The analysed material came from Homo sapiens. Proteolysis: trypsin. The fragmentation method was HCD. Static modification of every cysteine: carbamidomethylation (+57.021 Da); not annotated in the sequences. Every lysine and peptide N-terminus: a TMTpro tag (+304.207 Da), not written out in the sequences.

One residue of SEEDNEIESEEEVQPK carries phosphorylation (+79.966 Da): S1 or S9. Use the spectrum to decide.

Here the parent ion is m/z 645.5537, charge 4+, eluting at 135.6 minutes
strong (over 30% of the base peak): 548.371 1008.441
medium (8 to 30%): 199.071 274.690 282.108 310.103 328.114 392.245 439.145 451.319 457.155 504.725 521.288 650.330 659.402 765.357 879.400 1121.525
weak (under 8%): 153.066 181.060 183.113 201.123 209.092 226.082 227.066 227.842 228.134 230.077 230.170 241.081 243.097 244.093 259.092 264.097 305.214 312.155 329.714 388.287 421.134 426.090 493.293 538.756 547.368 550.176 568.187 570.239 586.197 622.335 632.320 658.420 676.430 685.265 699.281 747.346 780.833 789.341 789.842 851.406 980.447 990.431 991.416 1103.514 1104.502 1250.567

The modified residue is S9: SEEDNEIES[+79.9663]EEEVQPK. Judged by b4 at 765.357, b5 at 879.400 and b6 at 1008.441, the fit is to S9 and not to S1.

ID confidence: near certain, 99%
Interpreted peaks:
226.082: int NE-H2O
228.134: int VQ
230.077: int DN
241.081: int EE-H2O
244.093: int NE
259.092: int EE
274.690: y2^2+
305.214: whole tag
392.245: b1
426.090: int ES[+79.9663]E
451.319: y1
493.293: a2
521.288: b2
548.371: y2
622.335: a3
632.320: b3-H2O
650.330: b3
658.420: y3-H2O
659.402: y3-NH3
676.430: y3
747.346: b4-H2O
765.357: b4
851.406: a5
879.400: b5
980.447: a6
990.431: b6-H2O
991.416: b6-NH3
1008.441: b6
1103.514: b7-H2O
1104.502: b7-NH3
1121.525: b7
1250.567: b8